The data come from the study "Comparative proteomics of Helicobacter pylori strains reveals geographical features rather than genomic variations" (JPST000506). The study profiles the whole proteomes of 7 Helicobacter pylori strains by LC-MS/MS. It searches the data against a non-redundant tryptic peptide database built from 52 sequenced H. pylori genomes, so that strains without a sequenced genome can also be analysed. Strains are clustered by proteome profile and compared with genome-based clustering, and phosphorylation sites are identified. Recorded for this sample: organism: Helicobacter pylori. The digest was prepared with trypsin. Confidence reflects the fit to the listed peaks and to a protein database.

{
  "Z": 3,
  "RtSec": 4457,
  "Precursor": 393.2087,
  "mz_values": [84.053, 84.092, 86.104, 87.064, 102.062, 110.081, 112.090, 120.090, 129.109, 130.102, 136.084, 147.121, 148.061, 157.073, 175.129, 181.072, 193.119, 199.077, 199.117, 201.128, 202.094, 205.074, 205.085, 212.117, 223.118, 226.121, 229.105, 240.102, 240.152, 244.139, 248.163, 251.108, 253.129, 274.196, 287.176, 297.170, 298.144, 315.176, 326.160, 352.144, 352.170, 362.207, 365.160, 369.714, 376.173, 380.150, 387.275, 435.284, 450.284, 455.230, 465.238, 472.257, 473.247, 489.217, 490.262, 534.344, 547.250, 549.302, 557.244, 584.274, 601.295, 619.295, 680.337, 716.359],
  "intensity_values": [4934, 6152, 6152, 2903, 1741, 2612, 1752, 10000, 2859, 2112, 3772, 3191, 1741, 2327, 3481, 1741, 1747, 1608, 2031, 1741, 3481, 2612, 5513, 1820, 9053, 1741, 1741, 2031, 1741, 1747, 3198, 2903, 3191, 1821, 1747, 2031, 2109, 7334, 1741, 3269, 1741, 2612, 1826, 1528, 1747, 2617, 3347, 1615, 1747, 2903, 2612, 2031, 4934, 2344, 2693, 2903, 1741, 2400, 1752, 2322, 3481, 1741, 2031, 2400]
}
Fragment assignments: b_3 = 315.176 | y_4-17 = 473.247 | y_5-18 = 601.295 | y_2 = 248.163 | y_4 = 490.262 | y_3 = 362.207 | y_6 = 716.359 | b_3-17 = 298.144 | y_4-18 = 472.257 | a_3 = 287.176 | y_5 = 619.295
Leading candidate: NSLFPEQNTK
How sure: 99%
Mods: none
Formula: C51H80N14O18
Calculated monoisotopic mass: 1176.5775 Da
Error: +22.7 ppm